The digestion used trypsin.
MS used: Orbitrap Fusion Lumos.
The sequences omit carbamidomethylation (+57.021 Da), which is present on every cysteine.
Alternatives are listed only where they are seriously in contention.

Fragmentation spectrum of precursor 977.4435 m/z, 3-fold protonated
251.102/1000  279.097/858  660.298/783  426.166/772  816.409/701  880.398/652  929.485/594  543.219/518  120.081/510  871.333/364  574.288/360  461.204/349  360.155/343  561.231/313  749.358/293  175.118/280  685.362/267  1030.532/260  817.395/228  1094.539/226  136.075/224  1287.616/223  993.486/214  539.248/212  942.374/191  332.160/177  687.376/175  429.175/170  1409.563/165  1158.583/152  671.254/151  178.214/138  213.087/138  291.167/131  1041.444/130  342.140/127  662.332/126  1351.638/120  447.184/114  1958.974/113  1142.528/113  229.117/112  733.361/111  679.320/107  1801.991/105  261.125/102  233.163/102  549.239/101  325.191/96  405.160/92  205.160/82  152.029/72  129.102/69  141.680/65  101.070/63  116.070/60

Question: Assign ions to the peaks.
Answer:
imm. Q 101.070
imm. F 120.081
imm. Y 136.075
y1 175.118
int VE 229.117
a2 251.102
int IM[Oxidation] 261.125
b2 279.097
b3 426.166
b4 539.248
y4 549.239
y5 662.332
b6-H2O 679.320
y6 733.361
y14-NH3^2+ 817.395
y7 880.398
y8-CH4SO 929.485
y8 993.486
y9-CH4SO 1030.532
y9 1094.539
y10-CH4SO 1158.583
y11 1351.638
b12 1409.563

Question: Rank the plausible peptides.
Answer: DYFLASASCHQEAVEQTIM[Oxidation]ALQMDR
Reliability: 0.95

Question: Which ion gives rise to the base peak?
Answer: m/z 251.102: a2, the first 2 residues (DY), charge 1+, minus CO.